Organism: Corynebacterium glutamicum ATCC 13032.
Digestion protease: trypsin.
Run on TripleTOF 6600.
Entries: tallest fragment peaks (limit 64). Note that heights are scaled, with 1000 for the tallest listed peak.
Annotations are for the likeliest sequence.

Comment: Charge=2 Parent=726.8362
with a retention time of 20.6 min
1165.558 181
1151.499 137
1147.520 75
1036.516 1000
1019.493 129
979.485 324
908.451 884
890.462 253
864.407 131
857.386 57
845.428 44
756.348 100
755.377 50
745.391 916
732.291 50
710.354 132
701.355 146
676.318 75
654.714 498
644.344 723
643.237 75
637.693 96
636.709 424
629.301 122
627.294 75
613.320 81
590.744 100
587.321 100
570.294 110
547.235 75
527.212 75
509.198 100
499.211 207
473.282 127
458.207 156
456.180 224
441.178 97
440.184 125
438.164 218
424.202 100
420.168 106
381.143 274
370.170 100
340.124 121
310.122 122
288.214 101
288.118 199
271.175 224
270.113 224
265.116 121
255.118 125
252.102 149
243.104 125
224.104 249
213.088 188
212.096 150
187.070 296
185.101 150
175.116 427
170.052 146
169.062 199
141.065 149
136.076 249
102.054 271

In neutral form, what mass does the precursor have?
1451.658 Da [(m/z − 1.00728) × 2].

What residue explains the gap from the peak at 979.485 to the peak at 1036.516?
The separation is 57.031, consistent with glycine (G) at residue mass 57.021.

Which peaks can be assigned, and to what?
175.116	y1 +R
473.282	y5
587.321	y6 +N
644.344	y7 +G
745.391	y8 +T
908.451	y9 +Y
979.485	y10 +A
1036.516	y11 +G
1165.558	y12 +E
187.070	b2 +EG
288.118	b3 +T
271.175	y2-NH3
570.294	y6-NH3
1019.493	y11-NH3
169.062	b2-H2O
270.113	b3-H2O
456.180	b5-H2O
527.212	b6-H2O
102.054	a1
265.116	int. YT
136.076	immonium Y

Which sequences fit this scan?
{"EGTEGAYTGNGGAIR": "99%"}